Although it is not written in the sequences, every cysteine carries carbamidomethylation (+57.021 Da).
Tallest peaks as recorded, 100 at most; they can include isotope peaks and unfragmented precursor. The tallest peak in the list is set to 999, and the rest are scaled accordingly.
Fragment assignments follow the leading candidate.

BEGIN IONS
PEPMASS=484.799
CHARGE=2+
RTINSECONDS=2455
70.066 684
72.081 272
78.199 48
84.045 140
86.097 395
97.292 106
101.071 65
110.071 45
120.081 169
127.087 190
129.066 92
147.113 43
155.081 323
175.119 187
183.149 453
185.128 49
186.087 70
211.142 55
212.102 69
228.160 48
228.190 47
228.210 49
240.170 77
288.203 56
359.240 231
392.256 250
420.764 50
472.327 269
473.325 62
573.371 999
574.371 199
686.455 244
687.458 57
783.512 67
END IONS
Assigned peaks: 175.119 y1, 288.203 y2, 359.240 y3, 472.327 y4, 573.371 y5, 686.455 y6, 783.512 y7, 392.256 y7 2+, 420.764 y8 2+, 129.066 b2, 186.087 b3, 101.071 a2, 127.087 internal GP-CO, 155.081 internal GP, 183.149 internal PI-CO, 185.128 internal LA, 211.142 internal PI, 212.102 internal GGP, 70.066 imm P, 86.097 imm L/I, 574.371 y5 isotope, 687.458 y6 isotope
Suggested sequence: AGGPITLALR - 0.99
Matched intensity: 82%
Cleavages seen: 8 of 9
Source protein: Pilus assembly protein CpaB (cpaB, A0A0H3CC71)
Location: 251-260
Taxon: Caulobacter vibrioides
Neutral mass: 967.583 Da
Residues whose order the peaks leave open: A1-G2

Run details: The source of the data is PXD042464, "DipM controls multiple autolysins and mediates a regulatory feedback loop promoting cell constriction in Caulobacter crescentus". Taxon: Caulobacter vibrioides. Recorded for this sample: strain: NA1000 derivative; material: cells; extract: anti-FLAG co-immunoprecipitation after formaldehyde crosslinking. Proteolysis: trypsin. The peptide ions were fragmented by HCD; the mass spectrometer was Q Exactive Plus.